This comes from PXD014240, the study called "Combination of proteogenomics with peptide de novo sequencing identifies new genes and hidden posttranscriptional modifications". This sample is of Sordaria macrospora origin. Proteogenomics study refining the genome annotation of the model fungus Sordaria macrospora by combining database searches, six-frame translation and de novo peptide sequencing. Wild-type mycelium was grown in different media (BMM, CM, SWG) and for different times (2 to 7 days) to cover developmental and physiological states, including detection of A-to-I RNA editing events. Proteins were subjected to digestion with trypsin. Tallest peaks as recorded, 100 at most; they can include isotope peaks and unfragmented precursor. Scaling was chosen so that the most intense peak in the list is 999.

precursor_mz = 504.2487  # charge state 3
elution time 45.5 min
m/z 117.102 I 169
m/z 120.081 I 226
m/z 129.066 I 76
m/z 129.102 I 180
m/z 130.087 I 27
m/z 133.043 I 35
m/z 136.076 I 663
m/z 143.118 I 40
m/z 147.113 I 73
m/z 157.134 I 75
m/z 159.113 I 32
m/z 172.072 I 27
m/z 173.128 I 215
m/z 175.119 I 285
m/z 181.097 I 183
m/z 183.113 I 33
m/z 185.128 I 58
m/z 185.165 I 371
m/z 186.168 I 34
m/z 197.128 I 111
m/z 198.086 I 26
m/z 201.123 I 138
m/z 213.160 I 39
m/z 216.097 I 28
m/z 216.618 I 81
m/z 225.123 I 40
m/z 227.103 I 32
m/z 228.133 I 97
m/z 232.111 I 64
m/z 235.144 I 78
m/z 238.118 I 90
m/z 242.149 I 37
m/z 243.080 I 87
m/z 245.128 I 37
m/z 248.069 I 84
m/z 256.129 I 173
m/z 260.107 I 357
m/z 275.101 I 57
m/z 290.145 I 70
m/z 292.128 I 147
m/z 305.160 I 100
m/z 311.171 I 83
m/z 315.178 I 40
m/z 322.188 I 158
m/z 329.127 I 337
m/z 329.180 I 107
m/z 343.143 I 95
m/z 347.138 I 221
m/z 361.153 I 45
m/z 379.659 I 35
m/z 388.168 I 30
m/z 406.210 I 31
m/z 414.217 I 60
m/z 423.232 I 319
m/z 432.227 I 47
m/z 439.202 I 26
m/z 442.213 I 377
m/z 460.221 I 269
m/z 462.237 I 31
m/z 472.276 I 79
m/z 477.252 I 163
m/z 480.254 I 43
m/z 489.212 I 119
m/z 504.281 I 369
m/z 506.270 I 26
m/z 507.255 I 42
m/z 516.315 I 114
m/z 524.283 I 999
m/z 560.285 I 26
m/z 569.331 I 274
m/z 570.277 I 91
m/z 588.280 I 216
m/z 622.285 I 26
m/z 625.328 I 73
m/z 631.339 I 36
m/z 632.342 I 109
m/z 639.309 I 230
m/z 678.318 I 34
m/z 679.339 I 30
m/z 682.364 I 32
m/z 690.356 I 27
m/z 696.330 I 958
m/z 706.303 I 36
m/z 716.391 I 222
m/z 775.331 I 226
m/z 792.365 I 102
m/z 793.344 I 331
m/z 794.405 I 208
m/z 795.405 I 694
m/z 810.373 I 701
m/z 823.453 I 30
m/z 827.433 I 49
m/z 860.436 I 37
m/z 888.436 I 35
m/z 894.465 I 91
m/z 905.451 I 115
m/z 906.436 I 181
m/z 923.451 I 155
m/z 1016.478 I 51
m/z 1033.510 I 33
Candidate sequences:
  VC(+57.02)SIQLNGDTTFR (0.99)
Modifications: carbamidomethylation on C2 | Formula: C63H103N19O22S | Monoisotopic mass: 1509.7246 Da | Error: -0.2 ppm | Share of listed intensity explained: 57% | Bonds covered: 11 of 12 | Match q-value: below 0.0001 | Taxon: Sordaria macrospora | Order not fixed by the main ion series: V1-C2
Annotation:
- y1 +R, 175.119
- y2 +F, 322.188
- y3 +T, 423.232
- y4 +T, 524.283
- y5 +D, 639.309
- y6 +G, 696.330
- y7 +N, 810.373
- y8 +L, 923.451
- y8^2, 462.237
- b2 +VC(+57.02), 260.107
- b3 +S, 347.138
- b4 +I, 460.221
- b5 +Q, 588.280
- y2-NH3, 305.160
- y3-NH3, 406.210
- y4-H2O, 506.270
- y4-NH3, 507.255
- y5-NH3, 622.285
- y6-H2O, 678.318
- y7-H2O, 792.365
- y7-NH3, 793.344
- y8-H2O, 905.451
- y8-NH3, 906.436
- y9-H2O, 1033.510
- b3-H2O, 329.127
- b4-H2O, 442.213
- b5-H2O, 570.277
- a2, 232.111
- a4, 432.227
- a5, 560.285
- internal NG, 172.072
- internal SI-CO, 173.128
- internal SI-H2O, 183.113
- internal SI, 201.123
- internal LN, 228.133
- internal IQ, 242.149
- internal C(+57.02)S, 248.069
- internal SIQ-H2O, 311.171
- internal SIQ, 329.180
- internal C(+57.02)SI-H2O, 343.143
- internal C(+57.02)SI, 361.153
- internal C(+57.02)SIQ, 489.212
- Imm-F, 120.081
- Imm-C(cam), 133.043